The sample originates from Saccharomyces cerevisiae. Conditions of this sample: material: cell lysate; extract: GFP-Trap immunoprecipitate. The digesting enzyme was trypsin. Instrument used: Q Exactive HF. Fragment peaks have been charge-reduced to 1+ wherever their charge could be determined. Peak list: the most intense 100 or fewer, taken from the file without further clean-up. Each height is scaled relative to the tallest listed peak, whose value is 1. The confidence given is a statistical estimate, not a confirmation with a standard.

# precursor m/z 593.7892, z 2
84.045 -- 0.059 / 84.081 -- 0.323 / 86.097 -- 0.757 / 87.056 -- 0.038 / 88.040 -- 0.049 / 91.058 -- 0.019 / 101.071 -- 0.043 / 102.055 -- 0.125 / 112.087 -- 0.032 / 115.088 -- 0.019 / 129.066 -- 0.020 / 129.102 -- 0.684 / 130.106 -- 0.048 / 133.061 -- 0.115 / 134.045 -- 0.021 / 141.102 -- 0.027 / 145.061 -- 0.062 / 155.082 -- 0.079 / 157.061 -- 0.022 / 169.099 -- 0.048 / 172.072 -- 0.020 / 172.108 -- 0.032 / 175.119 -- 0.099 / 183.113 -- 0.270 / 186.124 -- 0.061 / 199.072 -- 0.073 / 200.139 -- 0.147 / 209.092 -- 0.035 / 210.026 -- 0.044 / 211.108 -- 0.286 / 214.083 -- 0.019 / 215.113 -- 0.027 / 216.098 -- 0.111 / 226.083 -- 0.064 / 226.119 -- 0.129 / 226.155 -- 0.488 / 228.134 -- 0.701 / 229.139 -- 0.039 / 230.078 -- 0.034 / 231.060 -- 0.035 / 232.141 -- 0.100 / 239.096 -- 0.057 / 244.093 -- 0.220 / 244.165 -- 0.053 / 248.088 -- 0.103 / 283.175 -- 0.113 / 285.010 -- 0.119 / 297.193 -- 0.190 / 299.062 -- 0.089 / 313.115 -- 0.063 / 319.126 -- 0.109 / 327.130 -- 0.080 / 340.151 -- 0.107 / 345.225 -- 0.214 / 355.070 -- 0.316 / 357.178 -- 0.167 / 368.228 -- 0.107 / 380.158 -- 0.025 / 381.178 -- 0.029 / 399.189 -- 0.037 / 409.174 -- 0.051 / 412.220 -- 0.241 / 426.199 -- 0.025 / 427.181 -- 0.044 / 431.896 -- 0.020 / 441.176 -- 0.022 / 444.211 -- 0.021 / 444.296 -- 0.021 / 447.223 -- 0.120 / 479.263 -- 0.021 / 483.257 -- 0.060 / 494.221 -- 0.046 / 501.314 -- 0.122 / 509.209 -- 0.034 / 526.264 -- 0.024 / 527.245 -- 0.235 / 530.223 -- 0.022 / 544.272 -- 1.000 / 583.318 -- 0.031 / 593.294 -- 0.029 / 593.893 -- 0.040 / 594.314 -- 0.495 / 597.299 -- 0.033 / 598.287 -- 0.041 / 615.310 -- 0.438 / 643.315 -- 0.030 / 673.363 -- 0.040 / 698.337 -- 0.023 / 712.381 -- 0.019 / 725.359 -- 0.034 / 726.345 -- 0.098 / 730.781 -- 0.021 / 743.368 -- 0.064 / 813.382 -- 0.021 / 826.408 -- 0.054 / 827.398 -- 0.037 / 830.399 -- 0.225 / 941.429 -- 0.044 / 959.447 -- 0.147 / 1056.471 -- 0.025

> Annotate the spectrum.
ion	m/z
y1	133.061
y2	248.088
y3	319.126
y4	447.223
y5	544.272
y6	615.310
y7	743.368
y8	830.399
y9	959.447
b2	228.134
b3	357.178
b4	444.211
y2-H2O	230.078
y2-NH3	231.060
y5-H2O	526.264
y5-NH3	527.245
y6-H2O	597.299
y6-NH3	598.287
y7-H2O	725.359
y7-NH3	726.345
y8-NH3	813.382
y9-H2O	941.429
y10-NH3	1056.471
b2-NH3	211.108
b3-NH3	340.151
b4-H2O	426.199
b4-NH3	427.181
a2	200.139
int. AP-CO	141.102
int. AP	169.099
int. SQ	216.098
int. NE-H2O	226.083
int. PK	226.155
int. NE	244.093
int. APK	297.193
int. APKA	368.228
int. PKAD	412.220
imm. E-H2O	84.045
imm. K-NH3	84.081
imm. L/I	86.097
imm. N	87.056
imm. D	88.040
imm. Q	101.071
imm. E	102.055
b2 isotope	229.139

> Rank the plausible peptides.
* LNESQAPKADN, probability 99%

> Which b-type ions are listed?
b2, b3 and b4.

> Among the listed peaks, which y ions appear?
y1, y2, y3, y4, y5, y6, y7, y8 and y9.

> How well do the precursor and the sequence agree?
From the calculated m/z, 593.7886, an error of +1.1 ppm follows.

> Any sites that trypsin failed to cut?
Yes, 1; the enzyme did not cut after K8.